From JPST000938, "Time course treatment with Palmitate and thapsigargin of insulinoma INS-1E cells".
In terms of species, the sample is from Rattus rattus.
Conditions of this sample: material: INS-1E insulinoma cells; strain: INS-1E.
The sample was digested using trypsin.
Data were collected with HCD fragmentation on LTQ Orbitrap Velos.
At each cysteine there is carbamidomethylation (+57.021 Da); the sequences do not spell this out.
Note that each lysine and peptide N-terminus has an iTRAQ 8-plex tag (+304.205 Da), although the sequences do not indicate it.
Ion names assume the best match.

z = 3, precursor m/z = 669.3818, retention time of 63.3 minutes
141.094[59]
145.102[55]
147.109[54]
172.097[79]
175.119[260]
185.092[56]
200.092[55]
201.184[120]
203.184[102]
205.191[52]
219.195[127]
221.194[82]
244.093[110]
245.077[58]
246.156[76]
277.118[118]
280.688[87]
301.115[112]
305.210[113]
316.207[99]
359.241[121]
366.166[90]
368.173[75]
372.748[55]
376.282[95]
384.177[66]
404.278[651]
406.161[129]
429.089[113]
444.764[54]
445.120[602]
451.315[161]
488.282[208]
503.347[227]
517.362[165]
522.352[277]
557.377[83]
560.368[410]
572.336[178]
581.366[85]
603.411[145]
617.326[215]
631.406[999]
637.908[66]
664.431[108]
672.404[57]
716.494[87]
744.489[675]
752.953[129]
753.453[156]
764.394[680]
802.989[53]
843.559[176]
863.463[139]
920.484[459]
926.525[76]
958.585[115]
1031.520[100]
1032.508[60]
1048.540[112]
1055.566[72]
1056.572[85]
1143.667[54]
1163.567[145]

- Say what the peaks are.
  175.119  y1
246.156  y2
359.241  y3
488.282  y4
617.326  y5
764.394  y6
863.463  y7
920.484  y8
1048.540  y9
1163.567  y10
404.278  b1
503.347  b2
560.368  b3
631.406  b4
744.489  b5
843.559  b6
958.585  b7
1143.667  b9
1031.520  y9-NH3
376.282  a1
603.411  a4
716.494  a5
244.093  DQ internal
277.118  FE internal
301.115  DQG internal
406.161  FEE internal
305.210  whole tag
1032.508  y9-NH3 13C

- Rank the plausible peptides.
  VVGALVDQGVFEELAR (prob. 90%)